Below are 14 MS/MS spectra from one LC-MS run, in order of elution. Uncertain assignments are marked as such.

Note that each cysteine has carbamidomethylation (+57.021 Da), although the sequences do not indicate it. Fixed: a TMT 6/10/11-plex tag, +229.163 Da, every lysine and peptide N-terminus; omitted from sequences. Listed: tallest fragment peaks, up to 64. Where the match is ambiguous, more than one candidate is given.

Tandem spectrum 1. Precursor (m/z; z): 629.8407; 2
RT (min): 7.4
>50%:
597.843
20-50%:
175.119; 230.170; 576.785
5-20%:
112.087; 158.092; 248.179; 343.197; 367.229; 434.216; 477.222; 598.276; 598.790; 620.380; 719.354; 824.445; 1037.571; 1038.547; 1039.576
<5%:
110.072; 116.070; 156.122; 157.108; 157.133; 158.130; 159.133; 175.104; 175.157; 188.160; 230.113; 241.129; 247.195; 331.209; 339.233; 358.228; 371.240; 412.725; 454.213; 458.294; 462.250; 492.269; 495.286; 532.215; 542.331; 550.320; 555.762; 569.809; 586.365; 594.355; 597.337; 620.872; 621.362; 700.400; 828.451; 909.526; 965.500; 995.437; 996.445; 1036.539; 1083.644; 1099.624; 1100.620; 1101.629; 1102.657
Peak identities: 175.12 y1 +R, 367.23 b1 +H, 495.29 b2 +Q, 594.36 b3 +V, 824.45 b5 +TE, 412.73 b5(2+), 157.11 y1-H2O, 158.09 y1-NH3, 371.24 y3-CH4SO, 700.40 y6-CH4SO, 828.45 y7-CH4SO, 339.23 a1, 597.84 parent-CH4SO(2+), 110.07 imm. H, 112.09 imm. R-NH3, 230.17 whole tag
Top candidate: HQVTEIM(ox)R
Confidence: 0.65

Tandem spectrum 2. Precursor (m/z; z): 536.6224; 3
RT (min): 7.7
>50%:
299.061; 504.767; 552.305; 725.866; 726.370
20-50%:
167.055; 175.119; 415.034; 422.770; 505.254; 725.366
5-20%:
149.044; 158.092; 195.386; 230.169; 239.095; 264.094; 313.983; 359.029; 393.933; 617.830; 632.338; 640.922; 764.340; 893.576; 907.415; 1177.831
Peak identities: 175.12 y1 +R, 505.25 y4 +MQA, 764.34 y7 +SGD, 632.34 y10(2+) +KAA, 422.77 b4(2+), 552.31 b7(2+) +SGD, 617.83 b8(2+) +M, 158.09 y1-NH3, 230.17 whole tag
Top candidate: DKAASGDMQAR
Confidence: 0.80

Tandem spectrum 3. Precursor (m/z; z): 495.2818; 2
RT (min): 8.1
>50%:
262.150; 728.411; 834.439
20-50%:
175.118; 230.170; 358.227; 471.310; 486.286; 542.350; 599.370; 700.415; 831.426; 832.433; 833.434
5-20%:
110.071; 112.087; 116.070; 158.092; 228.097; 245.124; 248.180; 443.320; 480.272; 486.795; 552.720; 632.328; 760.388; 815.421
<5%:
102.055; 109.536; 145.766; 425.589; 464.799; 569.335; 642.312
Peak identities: 175.12 y1 +R, 262.15 y2 +S, 632.33 y6, 358.23 b2 +GA, 471.31 b3 +L, 542.35 b4 +A, 599.37 b5 +G, 728.41 b6 +E, 158.09 y1-NH3, 245.12 y2-NH3, 443.32 a3, 700.42 a6, 102.06 imm. E, 112.09 imm. R-NH3, 230.17 whole tag
Top candidate: GALAGESR
Confidence: 0.90
Molecular formula: C38[13C]4H73N12[15N]O14
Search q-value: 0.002

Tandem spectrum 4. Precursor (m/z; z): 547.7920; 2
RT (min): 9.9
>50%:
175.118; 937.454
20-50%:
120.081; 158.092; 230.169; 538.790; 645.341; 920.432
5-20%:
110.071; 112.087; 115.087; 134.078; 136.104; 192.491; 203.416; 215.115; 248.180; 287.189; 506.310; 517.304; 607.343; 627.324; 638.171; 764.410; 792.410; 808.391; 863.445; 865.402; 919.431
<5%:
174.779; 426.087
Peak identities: 175.12 y1 +R, 808.39 y8, 287.19 b1 +G, 645.34 b5, 792.41 b6 +F, 863.45 b7 +A, 158.09 y1-NH3, 215.12 y2-NH3, 627.32 b5-H2O, 764.41 a6, 538.79 parent-H2O(2+), 112.09 imm. R-NH3, 120.08 imm. F, 230.17 whole tag
Top candidate: GPSSSFAGR
Confidence: 0.80

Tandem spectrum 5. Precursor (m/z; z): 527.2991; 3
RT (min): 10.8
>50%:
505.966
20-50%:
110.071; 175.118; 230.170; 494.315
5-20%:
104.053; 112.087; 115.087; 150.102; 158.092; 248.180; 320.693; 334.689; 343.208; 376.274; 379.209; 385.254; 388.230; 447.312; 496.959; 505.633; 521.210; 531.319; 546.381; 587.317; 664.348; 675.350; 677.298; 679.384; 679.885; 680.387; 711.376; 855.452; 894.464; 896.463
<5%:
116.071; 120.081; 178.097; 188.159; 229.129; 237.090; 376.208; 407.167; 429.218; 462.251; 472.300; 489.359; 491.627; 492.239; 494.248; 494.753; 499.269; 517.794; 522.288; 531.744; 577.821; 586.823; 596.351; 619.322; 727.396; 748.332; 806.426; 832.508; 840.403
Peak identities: -
Top candidate: no peptide assigned

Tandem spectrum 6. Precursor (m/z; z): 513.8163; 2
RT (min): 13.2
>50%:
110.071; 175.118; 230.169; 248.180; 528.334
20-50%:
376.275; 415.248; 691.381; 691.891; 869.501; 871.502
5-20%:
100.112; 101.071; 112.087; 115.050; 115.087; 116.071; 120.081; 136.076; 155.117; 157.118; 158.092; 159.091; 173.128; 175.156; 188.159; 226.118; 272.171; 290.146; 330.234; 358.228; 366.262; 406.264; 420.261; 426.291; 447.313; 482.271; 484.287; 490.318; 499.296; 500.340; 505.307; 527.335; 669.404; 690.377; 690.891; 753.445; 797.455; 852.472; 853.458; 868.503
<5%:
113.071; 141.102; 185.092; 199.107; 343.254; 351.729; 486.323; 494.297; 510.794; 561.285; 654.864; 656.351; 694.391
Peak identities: 175.12 y1 +R, 499.30 y4 +PQV, 669.40 y6 +GL, 358.23 b1 +Q, 415.25 b2 +G, 528.33 b3 +L, 753.45 b5 +PQ, 158.09 y1-NH3, 482.27 y4-NH3, 330.23 a1, 500.34 a3, 505.31 parent-NH3(2+), 101.07 imm. Q, 112.09 imm. R-NH3, 230.17 whole tag
Top candidate: QGLPQVR
Confidence: 0.60

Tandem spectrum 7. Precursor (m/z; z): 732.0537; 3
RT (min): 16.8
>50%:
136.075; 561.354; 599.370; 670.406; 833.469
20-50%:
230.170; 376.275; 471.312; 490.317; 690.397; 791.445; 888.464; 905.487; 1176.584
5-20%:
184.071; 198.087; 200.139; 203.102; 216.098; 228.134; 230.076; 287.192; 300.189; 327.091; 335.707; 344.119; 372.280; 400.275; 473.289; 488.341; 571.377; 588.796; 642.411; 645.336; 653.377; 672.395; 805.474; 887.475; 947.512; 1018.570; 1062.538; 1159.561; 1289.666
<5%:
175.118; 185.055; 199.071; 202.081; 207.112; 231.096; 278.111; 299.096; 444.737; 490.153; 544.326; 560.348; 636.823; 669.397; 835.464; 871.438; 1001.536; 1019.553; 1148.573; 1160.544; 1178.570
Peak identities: -
Top candidate: unknown

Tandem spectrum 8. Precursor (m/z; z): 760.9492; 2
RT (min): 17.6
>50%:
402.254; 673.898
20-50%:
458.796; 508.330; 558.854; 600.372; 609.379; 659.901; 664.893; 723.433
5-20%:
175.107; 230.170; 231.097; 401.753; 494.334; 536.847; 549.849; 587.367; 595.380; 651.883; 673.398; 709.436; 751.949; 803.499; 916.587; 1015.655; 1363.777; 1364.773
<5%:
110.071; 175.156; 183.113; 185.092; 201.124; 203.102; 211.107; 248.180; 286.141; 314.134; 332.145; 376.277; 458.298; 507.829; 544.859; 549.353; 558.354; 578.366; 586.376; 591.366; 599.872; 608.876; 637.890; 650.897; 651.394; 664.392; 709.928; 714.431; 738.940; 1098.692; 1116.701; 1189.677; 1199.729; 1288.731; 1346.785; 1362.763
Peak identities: 175.11 y2 +VG, 803.50 b3 +TKD, 916.59 b4 +L, 1015.66 b5 +V, 508.33 b5(2+), 1116.70 b6 +T, 558.85 b6(2+), 609.38 b7(2+) +T, 1346.79 b8 +E, 673.90 b8(2+), 723.43 b9(2+) +V, 286.14 y3-H2O, 1098.69 b6-H2O, 549.85 b6-H2O(2+), 1199.73 b7-H2O, 600.37 b7-H2O(2+), 664.89 b8-H2O(2+), 714.43 b9-H2O(2+), 751.95 parent-H2O(2+), 183.11 internal-VT-H2O, 185.09 internal-TT-H2O, 201.12 internal-VT, 203.10 internal-TT, 231.10 internal-TE, 314.13 internal-TTE-H2O, 332.15 internal-TTE, 586.38 internal-KDL, 230.17 whole tag
Top candidate: TKDLVTTEVG
Confidence: 0.95
Molecular formula: C61[13C]8H119N13[15N]2O22
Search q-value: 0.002
From protein: Abortive phage infection protein (D0Y83_13000, A0A5P6NDY3)

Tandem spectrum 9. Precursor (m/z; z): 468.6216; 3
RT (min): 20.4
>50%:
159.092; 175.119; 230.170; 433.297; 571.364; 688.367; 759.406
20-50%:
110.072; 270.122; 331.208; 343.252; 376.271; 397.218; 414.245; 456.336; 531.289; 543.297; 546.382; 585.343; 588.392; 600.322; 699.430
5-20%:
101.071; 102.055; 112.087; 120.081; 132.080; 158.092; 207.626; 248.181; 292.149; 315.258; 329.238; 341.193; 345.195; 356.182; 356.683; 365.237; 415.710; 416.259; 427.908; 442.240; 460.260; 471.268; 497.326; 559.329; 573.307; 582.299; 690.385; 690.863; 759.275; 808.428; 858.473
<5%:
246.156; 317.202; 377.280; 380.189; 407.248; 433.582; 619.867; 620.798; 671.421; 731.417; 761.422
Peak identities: 376.27 y1 +K, 433.30 y2 +G, 546.38 y3 +I, 460.26 b2 +TE, 559.33 b3 +V, 688.37 b4 +E, 759.41 b5 +A, 858.47 b6 +V, 731.42 a5, 102.06 imm. E, 230.17 whole tag
Top candidate: TEVEAVIGK
Confidence: 0.95
Molecular formula: C57[13C]8H112N12[15N]2O19
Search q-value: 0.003
From protein: Succinylglutamate-semialdehyde dehydrogenase (astD, A0A5P6NB61)

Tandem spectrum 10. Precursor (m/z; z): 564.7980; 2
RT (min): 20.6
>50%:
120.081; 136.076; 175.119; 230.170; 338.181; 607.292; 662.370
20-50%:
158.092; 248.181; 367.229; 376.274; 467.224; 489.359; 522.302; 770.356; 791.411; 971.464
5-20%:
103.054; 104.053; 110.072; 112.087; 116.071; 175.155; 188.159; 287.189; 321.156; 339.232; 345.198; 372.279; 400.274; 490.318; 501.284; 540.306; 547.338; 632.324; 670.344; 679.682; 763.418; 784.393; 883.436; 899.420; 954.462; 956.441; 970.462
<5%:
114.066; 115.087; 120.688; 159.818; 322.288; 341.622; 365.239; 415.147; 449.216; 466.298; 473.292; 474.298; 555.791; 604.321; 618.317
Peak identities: 175.12 y1 +R, 338.18 y2 +Y, 467.22 y3 +E, 287.19 b1 +G, 400.27 b2 +I, 547.34 b3 +F, 662.37 b4 +D, 791.41 b5 +E, 158.09 y1-NH3, 321.16 y2-NH3, 449.22 y3-H2O, 372.28 a2, 763.42 a5, 555.79 parent-H2O(2+), 112.09 imm. R-NH3, 120.08 imm. F, 136.08 imm. Y, 230.17 whole tag
Top candidate: GIFDEYR
Confidence: 0.85
Molecular formula: C49[13C]4H78N11[15N]O15
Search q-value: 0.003

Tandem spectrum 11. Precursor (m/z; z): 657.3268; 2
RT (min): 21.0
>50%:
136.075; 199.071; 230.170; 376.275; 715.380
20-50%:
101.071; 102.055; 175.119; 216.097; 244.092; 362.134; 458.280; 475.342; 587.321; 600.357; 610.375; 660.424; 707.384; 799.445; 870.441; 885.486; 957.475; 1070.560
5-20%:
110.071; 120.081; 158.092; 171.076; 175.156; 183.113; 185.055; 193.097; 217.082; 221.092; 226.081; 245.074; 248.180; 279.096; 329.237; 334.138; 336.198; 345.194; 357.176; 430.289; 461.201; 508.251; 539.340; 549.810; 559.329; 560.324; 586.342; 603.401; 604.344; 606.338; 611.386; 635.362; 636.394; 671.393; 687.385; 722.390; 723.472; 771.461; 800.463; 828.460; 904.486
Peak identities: -
Top candidate: no reliable match

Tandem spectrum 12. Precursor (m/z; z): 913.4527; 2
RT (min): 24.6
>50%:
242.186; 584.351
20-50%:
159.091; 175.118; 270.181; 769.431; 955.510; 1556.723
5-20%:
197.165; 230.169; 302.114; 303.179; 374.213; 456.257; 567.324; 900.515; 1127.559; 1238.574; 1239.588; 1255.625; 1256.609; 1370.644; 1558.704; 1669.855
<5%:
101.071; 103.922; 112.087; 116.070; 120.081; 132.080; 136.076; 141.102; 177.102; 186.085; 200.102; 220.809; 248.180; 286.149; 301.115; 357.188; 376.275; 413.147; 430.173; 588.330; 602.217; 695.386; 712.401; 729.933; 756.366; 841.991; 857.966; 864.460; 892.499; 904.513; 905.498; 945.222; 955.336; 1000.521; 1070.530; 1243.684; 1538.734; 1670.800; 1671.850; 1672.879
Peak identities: -
Top candidate: no peptide assigned

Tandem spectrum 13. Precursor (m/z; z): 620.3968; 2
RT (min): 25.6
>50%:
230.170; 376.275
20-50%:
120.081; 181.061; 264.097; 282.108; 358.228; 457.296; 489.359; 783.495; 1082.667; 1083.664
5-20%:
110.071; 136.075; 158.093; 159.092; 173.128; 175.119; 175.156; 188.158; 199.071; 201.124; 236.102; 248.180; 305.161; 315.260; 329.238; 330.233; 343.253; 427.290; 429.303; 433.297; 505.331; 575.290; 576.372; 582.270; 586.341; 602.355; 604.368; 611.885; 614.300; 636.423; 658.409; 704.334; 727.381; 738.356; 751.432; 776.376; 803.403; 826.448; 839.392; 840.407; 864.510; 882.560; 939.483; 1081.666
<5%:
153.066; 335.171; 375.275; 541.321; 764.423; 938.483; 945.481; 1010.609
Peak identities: -
Top candidate: no confident match

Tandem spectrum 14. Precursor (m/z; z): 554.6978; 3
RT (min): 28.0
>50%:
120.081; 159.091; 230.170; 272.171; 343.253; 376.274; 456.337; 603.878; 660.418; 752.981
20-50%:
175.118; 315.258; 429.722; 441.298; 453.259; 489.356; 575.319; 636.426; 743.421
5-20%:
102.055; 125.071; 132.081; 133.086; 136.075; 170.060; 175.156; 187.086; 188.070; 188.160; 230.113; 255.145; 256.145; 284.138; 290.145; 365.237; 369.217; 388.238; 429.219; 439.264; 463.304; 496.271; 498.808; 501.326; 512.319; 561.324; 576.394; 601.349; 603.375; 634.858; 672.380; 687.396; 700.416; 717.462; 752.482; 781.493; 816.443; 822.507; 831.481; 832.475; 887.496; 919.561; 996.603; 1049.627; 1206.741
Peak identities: -
Top candidate: no reliable match

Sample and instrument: Species: Qipengyuania flava. Sample conditions: strain: 21-3; genome: CP032228; material: cells; genotype: wild type; medium: 2216E marine broth in artificial seawater. Proteins were cut into peptides with trypsin. Spectra were acquired by HCD fragmentation; the instrument was Q Exactive Plus.